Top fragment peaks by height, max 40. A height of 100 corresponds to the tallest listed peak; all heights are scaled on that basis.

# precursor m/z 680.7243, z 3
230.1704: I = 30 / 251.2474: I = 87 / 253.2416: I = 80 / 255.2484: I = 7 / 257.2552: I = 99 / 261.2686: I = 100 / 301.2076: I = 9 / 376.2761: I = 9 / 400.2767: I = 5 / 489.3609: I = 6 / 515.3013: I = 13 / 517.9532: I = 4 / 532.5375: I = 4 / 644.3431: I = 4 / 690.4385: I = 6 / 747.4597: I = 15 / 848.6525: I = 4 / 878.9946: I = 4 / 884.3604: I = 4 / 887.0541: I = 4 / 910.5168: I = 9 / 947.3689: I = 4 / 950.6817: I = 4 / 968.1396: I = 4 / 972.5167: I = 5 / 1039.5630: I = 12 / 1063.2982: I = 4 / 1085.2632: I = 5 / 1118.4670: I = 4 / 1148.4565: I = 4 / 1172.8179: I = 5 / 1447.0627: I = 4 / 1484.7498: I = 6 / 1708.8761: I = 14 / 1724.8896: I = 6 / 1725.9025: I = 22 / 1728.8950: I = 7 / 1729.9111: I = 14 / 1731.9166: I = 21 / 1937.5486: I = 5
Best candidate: (+229.16)-AVDEK(+229.16)EYGSNLK(+229.16)
Confidence: 90%
Molecular formula: C82[13C]12H153N18[15N]3O28; Error: +0.2 ppm; Share of listed intensity explained: 18%; Bonds covered: 10 of 11; Organism: Mytilus galloprovincialis; Residues whose order the peaks leave open: S9-N10
What each peak is: 376.2761: y1+, 489.3609: y2+, 690.4385: y4+, 747.4597: y5+, 910.5168: y6+, 1039.5630: y7+, 301.2076: b1+, 400.2767: b2+, 515.3013: b3+, 644.3431: b4+, 230.1704: cleaved tag

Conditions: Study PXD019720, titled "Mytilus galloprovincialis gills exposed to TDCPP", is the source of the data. The biological source of the sample is Mytilus galloprovincialis. Sample details: run type: fraction series; material: gills; mixed conditions: control, solvent control (acetone) and TDCPP 10 µg/L at 7 and 28 days; extract: high pH reversed-phase peptide fraction; fraction: fraction 4. The protease used was trypsin. Instrument = LTQ Orbitrap Elite.